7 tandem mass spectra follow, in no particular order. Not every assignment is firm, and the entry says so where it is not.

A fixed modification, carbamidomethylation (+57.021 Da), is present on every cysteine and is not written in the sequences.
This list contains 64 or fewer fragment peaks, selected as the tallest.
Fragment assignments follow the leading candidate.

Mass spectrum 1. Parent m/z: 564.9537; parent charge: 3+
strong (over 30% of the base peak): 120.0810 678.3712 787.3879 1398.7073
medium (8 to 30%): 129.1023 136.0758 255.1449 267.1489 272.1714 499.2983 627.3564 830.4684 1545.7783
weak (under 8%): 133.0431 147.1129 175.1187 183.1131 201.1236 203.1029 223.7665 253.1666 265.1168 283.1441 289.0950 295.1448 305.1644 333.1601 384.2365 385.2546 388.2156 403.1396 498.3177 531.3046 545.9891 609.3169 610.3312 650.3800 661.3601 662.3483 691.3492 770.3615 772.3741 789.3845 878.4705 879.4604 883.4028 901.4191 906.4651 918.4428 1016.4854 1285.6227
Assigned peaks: 175.1187 is y1; 272.1714 is y2; 385.2546 is y3; 499.2983 is y4; 627.3564 is y5; 787.3879 is y6; 1285.6227 is y10; 1398.7073 is y11; 1545.7783 is y12; 295.1448 is b2; 678.3712 is b5; 388.2156 is b6^2+; 906.4651 is b7; 255.1449 is y2-17; 610.3312 is y5-17; 770.3615 is y6-17; 691.3492 is y11-17^2+; 267.1489 is a2; 650.3800 is a5; 878.4705 is a7; 289.0950 is int CQ; 384.2365 is int LRN; 403.1396 is int CQN; 531.3046 is int FLRN; 120.0810 is imm(F); 133.0431 is imm(C(cam))
Plausible peptides:
1. FFLRNPMCQNLPR (prob. 99%)
Formula: C75H117N23O18S2; Monoisotopic mass: 1691.8388 Da; Precursor mass error: +0.3 ppm; Species: Nitrososphaera viennensis

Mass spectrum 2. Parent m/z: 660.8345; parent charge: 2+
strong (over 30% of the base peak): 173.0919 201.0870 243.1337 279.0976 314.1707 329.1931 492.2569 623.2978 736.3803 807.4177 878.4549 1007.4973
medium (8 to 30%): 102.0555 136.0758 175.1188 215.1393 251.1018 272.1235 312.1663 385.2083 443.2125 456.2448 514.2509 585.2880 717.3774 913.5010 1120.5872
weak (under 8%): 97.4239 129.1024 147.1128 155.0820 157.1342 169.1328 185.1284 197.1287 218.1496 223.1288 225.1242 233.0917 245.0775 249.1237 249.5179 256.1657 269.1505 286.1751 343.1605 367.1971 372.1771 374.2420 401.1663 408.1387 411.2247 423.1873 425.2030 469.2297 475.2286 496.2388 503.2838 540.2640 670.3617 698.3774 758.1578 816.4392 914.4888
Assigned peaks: 175.1188 is y1; 329.1931 is y3; 492.2569 is y4; 623.2978 is y5; 736.3803 is y6; 807.4177 is y7; 878.4549 is y8; 1007.4973 is y9; 1120.5872 is y10; 201.0870 is b2; 314.1707 is b3; 443.2125 is b4; 514.2509 is b5; 585.2880 is b6; 698.3774 is b7; 312.1663 is y3-17; 475.2286 is y4-17; 425.2030 is b4-18; 496.2388 is b5-18; 173.0919 is a2; 286.1751 is a3; 155.0820 is int PG; 157.1342 is int AL-28; 185.1284 is int AL; 215.1393 is int EL-28; 225.1242 is int EL-18; 243.1337 is int EL; 256.1657 is int AAL; 272.1235 is int EAA; 372.1771 is int ELE; 385.2083 is int LEAA; 102.0555 is imm(E); 136.0758 is imm(Y)
Plausible peptides:
1. AELEAALMYPGR (prob. 99%)
Formula: C58H93N15O18S; Monoisotopic mass: 1319.6544 Da; Precursor mass error: +0.1 ppm; Species: Nitrososphaera viennensis

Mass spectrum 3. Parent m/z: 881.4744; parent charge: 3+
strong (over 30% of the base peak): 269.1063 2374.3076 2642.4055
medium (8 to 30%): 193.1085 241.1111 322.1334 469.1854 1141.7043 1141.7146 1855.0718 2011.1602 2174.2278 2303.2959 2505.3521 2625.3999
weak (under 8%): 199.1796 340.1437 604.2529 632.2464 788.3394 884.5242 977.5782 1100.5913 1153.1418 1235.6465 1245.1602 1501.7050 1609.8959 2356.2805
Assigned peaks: 1141.7146 is y11; 884.5242 is y17^2+; 1855.0718 is y18; 977.5782 is y19^2+; 2011.1602 is y20; 2174.2278 is y21; 2374.3076 is y23; 2505.3521 is y24; 269.1063 is b2; 340.1437 is b3; 469.1854 is b4; 632.2464 is b5; 788.3394 is b7; 1501.7050 is b14; 2356.2805 is y23-18; 322.1334 is b3-18; 241.1111 is a2; 604.2529 is a5; 2642.4055 is prec
Plausible peptides:
1. HMAEYGVSGLLVEDGGKLAGIITRR (prob. 90%)
Formula: C115H192N34O35S; Monoisotopic mass: 2641.4010 Da; Precursor mass error: +0.1 ppm; Species: Nitrososphaera viennensis

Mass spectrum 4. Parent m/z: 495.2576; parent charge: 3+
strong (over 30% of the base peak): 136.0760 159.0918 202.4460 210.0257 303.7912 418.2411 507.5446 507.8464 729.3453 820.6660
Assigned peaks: 418.2411 is y4; 159.0918 is imm(W)
Plausible peptides:
1. WCVRHDVIVGSR (prob. 60%)

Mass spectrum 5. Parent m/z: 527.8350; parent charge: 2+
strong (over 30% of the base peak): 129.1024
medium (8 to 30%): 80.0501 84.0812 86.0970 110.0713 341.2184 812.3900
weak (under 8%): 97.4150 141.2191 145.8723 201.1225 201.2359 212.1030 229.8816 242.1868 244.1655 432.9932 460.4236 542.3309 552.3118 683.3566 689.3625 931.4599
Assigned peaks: 542.3309 is y5; 201.1225 is b2; 129.1024 is y1-18; 244.1655 is a3; 84.0812 is imm(K-17); 86.0970 is imm(L/I)
Plausible peptides:
1. VTALKPQVAK (prob. 60%)

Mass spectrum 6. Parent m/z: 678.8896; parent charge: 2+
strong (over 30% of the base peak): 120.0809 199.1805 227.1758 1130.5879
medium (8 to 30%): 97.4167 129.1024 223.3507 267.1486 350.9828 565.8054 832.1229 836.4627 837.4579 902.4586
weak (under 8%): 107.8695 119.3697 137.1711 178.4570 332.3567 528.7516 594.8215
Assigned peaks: 836.4627 is y6; 1130.5879 is y8; 565.8054 is y8^2+; 227.1758 is b2; 129.1024 is y1-18; 199.1805 is a2; 120.0809 is imm(F)
Plausible peptides:
1. LLFFDLWFKK (prob. 60%)

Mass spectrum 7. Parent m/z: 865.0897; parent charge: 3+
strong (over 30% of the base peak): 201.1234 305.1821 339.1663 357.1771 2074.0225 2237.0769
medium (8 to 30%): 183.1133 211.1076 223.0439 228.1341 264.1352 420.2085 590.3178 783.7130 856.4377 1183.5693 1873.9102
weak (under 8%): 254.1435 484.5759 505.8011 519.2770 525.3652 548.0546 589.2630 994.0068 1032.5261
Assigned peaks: 305.1821 is y3; 420.2085 is y4; 519.2770 is y5; 590.3178 is y6; 1032.5261 is y10; 1873.9102 is y17; 994.0068 is y18^2+; 2074.0225 is y19; 2237.0769 is y20; 357.1771 is b3; 211.1076 is b2-18; 339.1663 is b3-18; 589.2630 is b5-18; 201.1234 is a2; 228.1341 is int VQ
Plausible peptides:
1. EVQYSLCGRPENKDDVLAVDGTK (prob. 90%)
Formula: C109H177N31O40S; Monoisotopic mass: 2592.2490 Da; Precursor mass error: -0.7 ppm; Species: Nitrososphaera viennensis

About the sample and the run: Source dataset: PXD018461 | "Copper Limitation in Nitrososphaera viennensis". Organism: Nitrososphaera viennensis EN76. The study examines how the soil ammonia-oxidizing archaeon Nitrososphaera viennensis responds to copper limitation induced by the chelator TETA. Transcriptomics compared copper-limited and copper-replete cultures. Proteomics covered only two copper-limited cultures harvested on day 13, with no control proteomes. Enzyme used for proteolysis: trypsin. Mass spectrometer: Q Exactive Plus. Peaks come from MaxQuant's processed lists, in which most multiply charged fragments are given as 1+.